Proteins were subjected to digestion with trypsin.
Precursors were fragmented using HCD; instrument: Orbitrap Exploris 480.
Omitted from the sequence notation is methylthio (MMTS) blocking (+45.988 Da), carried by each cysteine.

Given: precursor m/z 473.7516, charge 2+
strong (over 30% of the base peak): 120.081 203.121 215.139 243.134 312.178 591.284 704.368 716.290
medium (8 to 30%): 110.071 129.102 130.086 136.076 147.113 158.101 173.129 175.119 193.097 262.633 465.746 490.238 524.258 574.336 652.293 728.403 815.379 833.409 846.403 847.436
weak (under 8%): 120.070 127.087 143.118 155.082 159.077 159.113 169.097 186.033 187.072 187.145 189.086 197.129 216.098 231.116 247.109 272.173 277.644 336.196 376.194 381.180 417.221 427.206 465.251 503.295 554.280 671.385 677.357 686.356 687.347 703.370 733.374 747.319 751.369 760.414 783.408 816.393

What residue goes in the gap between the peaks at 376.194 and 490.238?
The gap equals 114.044 and corresponds to asparagine (N), which has a residue mass of 114.043.

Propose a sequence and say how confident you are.
LELTNSNR
Reliability: very high

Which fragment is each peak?
- 704.368: y6
- 215.139: a2
- 243.134: b2
- 591.284: y5
- 833.409: y7
- 490.238: y4
- 175.119: y1
- 687.347: y6-NH3
- 554.280: b5-NH3
- 376.194: y3
- 686.356: y6-H2O

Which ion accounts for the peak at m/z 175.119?
The ion y1 gives the peak at m/z 175.119; it corresponds to the last residue (R), charge 1+.

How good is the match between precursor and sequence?
The calculated m/z is 473.7513, so the error is +0.7 ppm.

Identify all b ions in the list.
b2.